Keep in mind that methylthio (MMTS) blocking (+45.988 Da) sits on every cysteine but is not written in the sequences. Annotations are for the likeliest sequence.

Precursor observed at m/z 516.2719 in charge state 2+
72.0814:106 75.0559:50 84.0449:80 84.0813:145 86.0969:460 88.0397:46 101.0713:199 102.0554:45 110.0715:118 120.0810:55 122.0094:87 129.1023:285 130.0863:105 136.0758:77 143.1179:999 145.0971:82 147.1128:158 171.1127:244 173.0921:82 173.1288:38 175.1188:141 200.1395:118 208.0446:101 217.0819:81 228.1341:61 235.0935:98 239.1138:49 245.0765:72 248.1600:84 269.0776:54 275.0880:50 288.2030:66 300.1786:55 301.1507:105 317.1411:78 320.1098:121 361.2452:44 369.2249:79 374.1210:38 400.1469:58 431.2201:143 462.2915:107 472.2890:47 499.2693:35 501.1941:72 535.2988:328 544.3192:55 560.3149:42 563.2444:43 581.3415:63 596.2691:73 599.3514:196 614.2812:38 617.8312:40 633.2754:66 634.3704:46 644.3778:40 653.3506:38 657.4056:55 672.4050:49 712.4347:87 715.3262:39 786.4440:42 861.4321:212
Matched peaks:
143.1179	a2
86.0969	Imm-L/I
129.1023	y1-H2O
171.1127	b2
861.4321	y7
599.3514	y5
147.1128	y1
84.0813	Imm-K-NH3
431.2201	y7^2
320.1098	b3
110.0715	Imm-H
462.2915	y4
130.0863	y1-NH3
712.4347	y6
248.1600	y2
501.1941	CIHT internal
581.3415	y5-H2O
400.1469	CIH internal
300.1786	y5^2
239.1138	HT internal
361.2452	y3
Best candidate: GICIHTLTK
How sure: confident
Other candidates: n/a
Chemical formula: C44H78N12O12S2; Calculated mass: 1030.5304 Da; Bonds covered: 7 of 8; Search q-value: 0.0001; Protein: F-box-like/WD repeat-containing protein TBL1XR1 (Tbl1xr1, Q8BHJ5); Location: 432-440; Species: Mus musculus; Observed mass: 1030.529 Da; Order taken from the database: G1-I2
Probably co-isolated: DEEIQQLR (2+, m/z 515.76): y1 175.1188, b2 245.0765, y2 288.2030, b3 374.1210, y4 544.3192, y5 657.4056, y6 786.4440

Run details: Sample: Mus musculus. Sample details: strain: TSGFP trophoblast stem cell line; material: trophoblast stem cells; genotype: Tbl1x-3xFlag overexpression; treatment: PD0325901; dose: 3 µM; extract: anti-FLAG co-immunoprecipitation of nuclear extract, on-bead digest; method: Q Exactive HF. Digestion: trypsin. Fragmented using HCD.